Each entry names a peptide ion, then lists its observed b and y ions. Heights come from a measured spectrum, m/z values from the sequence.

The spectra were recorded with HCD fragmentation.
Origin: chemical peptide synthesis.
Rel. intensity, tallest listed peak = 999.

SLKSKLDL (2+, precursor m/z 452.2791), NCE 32
132.10	140	y1
201.12	320	b2
247.13	210	y2
329.22	200	b3
352.22	240	y6++
360.21	30	y3
386.73	290	b7++
408.76	140	y7++
416.25	70	b4
488.31	120	y4
544.35	70	b5
575.34	529	y5
657.43	140	b6
703.43	999	y6
772.46	70	b7
816.52	20	y7

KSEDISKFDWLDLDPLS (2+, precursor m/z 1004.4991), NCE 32
216.13	60	b2
219.13	130	y2
316.19	999	y3
345.18	30	b3
431.21	130	y4
460.20	100	b4
525.76	20	b9++
573.29	140	b5
618.80	40	b10++
659.32	20	y6
660.32	70	b6
675.34	70	b11++
732.85	200	b12++
788.41	110	b7
789.40	120	b13++
846.91	220	b14++
895.44	40	b15++
935.48	50	b8
951.98	20	b16++
1050.51	90	b9
1236.59	50	b10
1349.67	50	b11
1692.81	30	b14

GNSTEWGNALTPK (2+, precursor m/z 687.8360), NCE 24
147.11	30	y1
172.07	150	b2
244.17	759	y2
259.10	120	b3
345.21	519	y3
360.15	40	b4
443.74	20	y8++
458.30	60	y4
489.19	110	b5
508.26	20	y9++
529.33	80	y5
558.79	50	y10++
602.30	80	y11++
643.38	100	y6
675.27	110	b6
700.40	809	y7
732.29	20	b7
886.48	999	y8
917.37	30	b9
1015.52	430	y9
1030.46	80	b10
1116.57	210	y10
1131.51	130	b11
1203.60	110	y11

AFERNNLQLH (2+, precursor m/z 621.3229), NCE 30
156.08	999	y1
219.11	40	b2
269.16	300	y2
366.67	30	b6++
397.22	30	y3
423.22	60	b7++
447.75	20	y7++
487.25	50	b8++
504.26	20	b4
510.30	20	y4
512.27	10	y8++
585.80	20	y9++
618.30	20	b5
732.34	70	b6
738.39	20	y6
845.43	150	b7
973.48	430	b8
1023.53	20	y8
1086.57	390	b9

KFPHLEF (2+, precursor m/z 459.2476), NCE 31
166.09	945	y1
255.64	291	b4++
276.17	236	b2
295.13	91	y2
312.19	164	b5++
376.71	363	b6++
510.28	999	b4
545.27	491	y4
623.37	145	b5
642.32	727	y5
752.41	55	b6
789.39	254	y6

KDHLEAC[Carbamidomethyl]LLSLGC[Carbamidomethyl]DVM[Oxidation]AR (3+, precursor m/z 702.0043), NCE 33
175.12	110	y1
246.16	60	y2
312.16	20	b5++
347.68	20	b6++
381.19	40	b3
384.16	40	y6++
393.19	40	y3
427.69	360	b7++
469.22	30	y8++
484.24	330	b8++
492.26	160	y4
494.27	70	b4
540.78	110	b9++
584.29	120	b10++
607.29	240	y5
623.31	70	b5
694.35	160	b6
767.32	250	y6
824.34	999	y7
854.38	300	b7
937.42	200	y8
967.47	390	b8
1024.46	390	y9
1080.55	110	b9
1137.54	80	y10
1167.58	120	b10

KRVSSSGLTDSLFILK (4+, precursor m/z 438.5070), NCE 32
147.11	549	y1
187.14	30	y3++
260.20	859	y2
260.68	130	y4++
285.20	30	b2
317.22	30	y5++
351.70	260	b7++
373.28	370	y3
408.24	310	b8++
458.76	120	b9++
516.28	529	b10++
520.35	999	y4
558.34	40	b5
559.79	230	b11++
616.34	80	b12++
633.43	160	y5
645.37	50	b6
684.37	30	y13++
689.87	20	b13++
702.39	390	b7
720.47	190	y6
815.47	220	b8
835.49	110	y7
916.52	20	b9
1031.55	40	b10
1118.58	20	b11

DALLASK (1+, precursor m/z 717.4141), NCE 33
147.11	80	y1
187.07	190	b2
234.14	260	y2
300.16	999	b3
305.18	460	y3
413.24	360	b4
418.27	280	y4
484.28	180	b5
531.35	90	y5
571.31	30	b6
602.39	70	y6

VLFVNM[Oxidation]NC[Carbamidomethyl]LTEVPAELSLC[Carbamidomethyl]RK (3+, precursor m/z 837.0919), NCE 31
147.11	60	y1
213.16	380	b2
303.21	40	y2
360.23	170	b3
459.30	30	b4
463.24	60	y3
488.77	30	y8++
537.29	390	y9++
576.33	50	y4
651.35	20	y11++
663.36	170	y5
701.87	60	y12++
758.41	40	y13++
776.44	110	y6
838.43	20	y14++
905.49	100	y7
976.52	100	y8
1025.99	100	y17++
1073.58	999	y9
1149.06	50	y19++
1172.65	100	y10
1205.60	20	y20++
1301.69	100	y11
1402.74	100	y12
1515.82	40	y13

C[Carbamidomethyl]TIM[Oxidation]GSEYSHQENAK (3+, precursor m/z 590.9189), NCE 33
147.11	400	y1
218.15	210	y2
262.09	709	b2
332.19	230	y3
363.68	240	y6++
375.17	220	b3
407.20	140	y7++
461.24	220	y4
488.73	210	y8++
522.21	80	b4
553.25	100	y9++
589.29	320	y5
596.77	160	y10++
625.28	949	y11++
698.79	999	y12++
726.35	410	y6
755.34	390	y13++
777.30	70	b13++
805.86	100	y14++
813.38	619	y7
976.45	390	y8
1105.49	120	y9
1192.52	70	y10
1249.54	330	y11
1396.58	20	y12

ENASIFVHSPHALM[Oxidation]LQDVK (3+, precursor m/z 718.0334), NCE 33
147.11	490	y1
244.09	789	b2
246.18	999	y2
315.13	260	b3
361.21	230	y3
402.16	120	b4
489.27	130	y4
535.79	250	y9++
584.31	350	y10++
602.35	110	y5
627.83	200	y11++
645.81	60	b12++
696.36	420	y12++
745.89	250	y13++
749.39	150	y6
761.38	60	b7
775.87	40	b14++
819.43	559	y14++
832.42	130	b15++
862.47	190	y7
875.97	290	y15++
919.49	320	y16++
933.51	240	y8
953.96	60	b17++
955.00	250	y17++
1070.57	170	y9
1167.62	619	y10
1254.65	270	y11
1391.71	110	y12

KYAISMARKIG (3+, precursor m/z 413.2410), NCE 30
159.11	20	y3++
189.12	80	y2
272.68	30	y5++
292.17	40	b2
317.22	40	y3
338.20	40	y6++
363.20	40	b3
381.72	290	y7++
438.26	340	y8++
461.25	40	b8++
473.32	70	y4
473.78	410	y9++
476.29	40	b4
525.30	80	b9++
544.36	310	y5
555.31	460	y10++
563.32	50	b5
675.40	250	y6
762.43	999	y7
875.51	270	y8
921.50	90	b8
946.55	110	y9

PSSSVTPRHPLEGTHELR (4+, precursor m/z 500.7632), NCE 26
175.12	33	y1
185.09	198	b2
277.66	99	y4++
288.20	99	y2
349.52	11	b10+++
356.69	121	y6++
387.21	11	b11+++
417.25	66	y3
421.21	33	y7++
430.23	66	b12+++
449.23	22	b13+++
475.25	99	b9++
477.75	11	y8++
481.26	44	y12+++
514.94	77	y13+++
526.28	209	y9++
528.60	33	b15+++
547.97	66	y14+++
554.30	88	y4
571.62	55	b16+++
576.98	154	y15+++
580.31	55	b11++
605.99	670	y16+++
635.00	999	y17+++
644.84	99	b12++
655.35	33	y5
673.35	44	b13++
712.37	99	y6
721.39	220	y12++
723.87	11	b14++
771.91	209	y13++
821.44	55	y14++
841.42	154	y7
864.96	99	y15++

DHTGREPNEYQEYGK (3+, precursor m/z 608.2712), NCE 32
147.11	150	y1
204.13	380	y2
253.09	929	b2
354.14	100	b3
367.20	260	y3
496.24	90	y4
518.73	100	b9++
564.25	170	y9++
600.26	160	b10++
624.30	80	y5
664.29	180	b11++
728.81	190	b12++
735.34	290	y12++
785.86	999	y13++
787.36	150	y6
1127.50	100	y9